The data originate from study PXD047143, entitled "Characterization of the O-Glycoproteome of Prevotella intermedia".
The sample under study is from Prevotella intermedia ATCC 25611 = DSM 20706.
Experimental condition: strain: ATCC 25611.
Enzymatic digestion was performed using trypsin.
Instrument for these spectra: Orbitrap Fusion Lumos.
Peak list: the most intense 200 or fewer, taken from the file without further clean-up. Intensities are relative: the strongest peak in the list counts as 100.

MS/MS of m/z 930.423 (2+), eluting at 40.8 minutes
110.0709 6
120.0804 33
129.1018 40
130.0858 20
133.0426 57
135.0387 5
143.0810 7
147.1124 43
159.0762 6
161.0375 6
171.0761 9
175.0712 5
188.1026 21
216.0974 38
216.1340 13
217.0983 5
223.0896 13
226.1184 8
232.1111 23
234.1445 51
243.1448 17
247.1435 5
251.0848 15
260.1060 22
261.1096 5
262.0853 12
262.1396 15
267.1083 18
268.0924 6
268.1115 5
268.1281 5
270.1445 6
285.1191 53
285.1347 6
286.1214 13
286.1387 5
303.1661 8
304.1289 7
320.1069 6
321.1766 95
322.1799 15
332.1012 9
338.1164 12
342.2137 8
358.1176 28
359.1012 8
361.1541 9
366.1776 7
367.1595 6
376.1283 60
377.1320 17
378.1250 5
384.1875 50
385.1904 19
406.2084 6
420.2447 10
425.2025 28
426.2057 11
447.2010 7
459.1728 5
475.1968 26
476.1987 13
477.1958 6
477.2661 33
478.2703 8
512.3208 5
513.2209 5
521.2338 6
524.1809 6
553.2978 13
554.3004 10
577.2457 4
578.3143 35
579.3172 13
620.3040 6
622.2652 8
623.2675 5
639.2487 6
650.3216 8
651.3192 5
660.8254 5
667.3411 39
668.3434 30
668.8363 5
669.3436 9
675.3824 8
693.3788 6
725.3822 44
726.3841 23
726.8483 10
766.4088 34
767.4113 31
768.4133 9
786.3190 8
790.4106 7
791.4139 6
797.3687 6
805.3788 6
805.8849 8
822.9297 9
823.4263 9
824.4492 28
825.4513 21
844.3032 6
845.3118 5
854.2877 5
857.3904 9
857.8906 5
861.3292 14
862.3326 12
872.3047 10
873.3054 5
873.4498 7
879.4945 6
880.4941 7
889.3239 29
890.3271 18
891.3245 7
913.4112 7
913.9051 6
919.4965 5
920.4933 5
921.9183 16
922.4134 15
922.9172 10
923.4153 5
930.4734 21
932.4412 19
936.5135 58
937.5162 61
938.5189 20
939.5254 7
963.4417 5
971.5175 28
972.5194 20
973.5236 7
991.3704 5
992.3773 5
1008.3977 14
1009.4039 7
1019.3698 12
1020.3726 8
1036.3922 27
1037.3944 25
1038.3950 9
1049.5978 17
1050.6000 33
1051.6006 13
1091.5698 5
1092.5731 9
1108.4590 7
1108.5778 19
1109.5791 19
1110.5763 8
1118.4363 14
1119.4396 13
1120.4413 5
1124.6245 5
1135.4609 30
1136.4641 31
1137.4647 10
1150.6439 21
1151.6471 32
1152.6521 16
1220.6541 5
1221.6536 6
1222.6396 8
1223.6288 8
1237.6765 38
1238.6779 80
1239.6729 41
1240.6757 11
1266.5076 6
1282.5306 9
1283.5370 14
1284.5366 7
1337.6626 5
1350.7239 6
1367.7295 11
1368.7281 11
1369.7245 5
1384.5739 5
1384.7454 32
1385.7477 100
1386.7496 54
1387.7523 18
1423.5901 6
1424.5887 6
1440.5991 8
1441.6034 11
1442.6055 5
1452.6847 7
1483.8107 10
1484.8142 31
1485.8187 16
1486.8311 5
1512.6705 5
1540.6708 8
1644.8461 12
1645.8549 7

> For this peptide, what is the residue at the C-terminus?
K, that is, lysine.

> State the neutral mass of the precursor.
1858.831 Da, obtained as 2 × (m/z − 1.00728).

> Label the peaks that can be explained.
147.1124 = y1, 234.1445 = y2, 321.1766 = y3, 420.2447 = y4, 477.2661 = y5, 578.3143 = y6, 725.3822 = y7, 824.4492 = y8, 971.5175 = y9, 1108.5778 = y10, 668.8363 = y12(2+), 805.3788 = y15(2+), 251.0848 = b2, 338.1164 = b3, 524.1809 = b5, 889.3239 = b8, 1036.3922 = b9, 1135.4609 = b10, 1282.5306 = b11, 1440.5991 = b13, 129.1018 = y1-18, 130.0858 = y1-17, 216.1340 = y2-18, 303.1661 = y3-18, 320.1069 = b3-18, 872.3047 = b8-17, 1019.3698 = b9-17, 1118.4363 = b10-17, 223.0896 = a2, 861.3292 = a8, 1008.3977 = a9, 262.0853 = int. CSA, 513.2209 = int. NNHF, 110.0709 = H immonium, 120.0804 = F immonium, 322.1799 = y3 13C, 478.2703 = y5 13C, 579.3172 = y6 13C, 726.3841 = y7 13C, 805.8849 = y15(2+) 13C, 825.4513 = y8 13C, 862.3326 = a8 13C, 873.3054 = b8-17 13C, 890.3271 = b8 13C, 891.3245 = b8 13C2, 972.5194 = y9 13C, 973.5236 = y9 13C2, 1009.4039 = a9 13C, 1020.3726 = b9-17 13C, 1037.3944 = b9 13C, 1038.3950 = b9 13C2, 1109.5791 = y10 13C, 1110.5763 = y10 13C2, 1119.4396 = b10-17 13C, 1120.4413 = b10-17 13C2, 1136.4641 = b10 13C, 1137.4647 = b10 13C2, 1283.5370 = b11 13C, 1284.5366 = b11 13C2, 1441.6034 = b13 13C, 1442.6055 = b13 13C2

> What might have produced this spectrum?
* FCSADNNHFVFTGVSSK (very strong, 99%)

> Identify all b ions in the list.
b2, b3, b5, b8, b9, b10, b11 and b13.